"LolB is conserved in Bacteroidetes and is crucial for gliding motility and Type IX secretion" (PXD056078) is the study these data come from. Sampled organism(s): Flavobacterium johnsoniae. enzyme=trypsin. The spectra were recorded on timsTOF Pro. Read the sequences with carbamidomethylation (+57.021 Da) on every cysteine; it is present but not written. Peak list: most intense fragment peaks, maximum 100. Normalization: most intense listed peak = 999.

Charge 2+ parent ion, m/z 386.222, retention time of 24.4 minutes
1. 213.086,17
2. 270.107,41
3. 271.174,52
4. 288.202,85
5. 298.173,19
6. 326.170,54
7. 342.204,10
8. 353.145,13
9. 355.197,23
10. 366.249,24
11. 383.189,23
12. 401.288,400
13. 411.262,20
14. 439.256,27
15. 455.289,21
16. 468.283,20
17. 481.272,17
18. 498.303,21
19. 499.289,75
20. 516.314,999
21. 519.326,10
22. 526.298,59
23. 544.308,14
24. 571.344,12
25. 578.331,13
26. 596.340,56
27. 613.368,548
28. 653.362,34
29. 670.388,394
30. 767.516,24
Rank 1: TGPDLLR
Conf.: confident
Modified residues: none | Chemical formula: C33H58N10O11 | Theoretical neutral mass: 770.4287 Da | Explained intensity: 90% | Cleavages seen: 5 of 6 | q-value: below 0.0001 | Measured neutral mass: 770.429 Da | Stretches of unproven order: L6-R7
Ion assignments:
- 213.086: internal-PD
- 270.107: internal-GPD
- 271.174: y2-NH3
- 288.202: y2
- 326.170: internal-PDL
- 342.204: internal-DLL
- 353.145: b4-H2O
- 401.288: y3
- 439.256: internal-PDLL
- 498.303: y4-H2O
- 499.289: y4-NH3
- 516.314: y4
- 596.340: y5-NH3
- 613.368: y5
- 653.362: y6-NH3
- 670.388: y6